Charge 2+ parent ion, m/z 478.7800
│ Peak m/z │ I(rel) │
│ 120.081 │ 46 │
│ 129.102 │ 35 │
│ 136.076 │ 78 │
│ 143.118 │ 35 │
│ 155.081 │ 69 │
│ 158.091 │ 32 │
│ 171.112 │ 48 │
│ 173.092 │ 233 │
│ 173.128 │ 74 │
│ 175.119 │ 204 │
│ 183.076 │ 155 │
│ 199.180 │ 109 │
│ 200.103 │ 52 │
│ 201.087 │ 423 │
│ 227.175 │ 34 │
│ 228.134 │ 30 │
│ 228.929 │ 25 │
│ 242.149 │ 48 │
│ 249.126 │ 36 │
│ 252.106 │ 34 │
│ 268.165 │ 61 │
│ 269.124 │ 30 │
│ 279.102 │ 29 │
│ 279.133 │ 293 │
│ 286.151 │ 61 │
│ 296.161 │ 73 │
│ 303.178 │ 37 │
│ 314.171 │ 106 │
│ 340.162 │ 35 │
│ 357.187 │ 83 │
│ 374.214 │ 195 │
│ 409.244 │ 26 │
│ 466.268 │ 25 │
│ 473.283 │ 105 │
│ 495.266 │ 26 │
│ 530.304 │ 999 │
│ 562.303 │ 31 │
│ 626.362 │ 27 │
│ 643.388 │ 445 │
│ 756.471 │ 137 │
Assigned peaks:
y1+ 175.119
y2+ 303.178
y3+ 374.214
y4+ 473.283
y5+ 530.304
y6+ 643.388
y7+ 756.471
b2+ 201.087
b3+ 314.171
y1-NH3+ 158.091
y2-NH3+ 286.151
y3-NH3+ 357.187
y6-NH3+ 626.362
b2-H2O+ 183.076
b3-H2O+ 296.161
b4-H2O+ 409.244
b5-H2O+ 466.268
a2+ 173.092
internal LG-CO 143.118
internal LG 171.112
internal LL-CO 199.180
internal AQ 200.103
internal LL 227.175
internal GVA 228.134
Rank 1: EALLGVAQR (prob. 0.99)
Mods: none; Calculated mass: 955.5451 Da; Backbone bonds with an ion: 7 of 8; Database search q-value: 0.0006; Source protein: Dynein heavy chain 6 (PTSG_11867, F2U1T2); Residues: 2636-2644; Taxon: Salpingoeca rosetta

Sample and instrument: Protease: trypsin.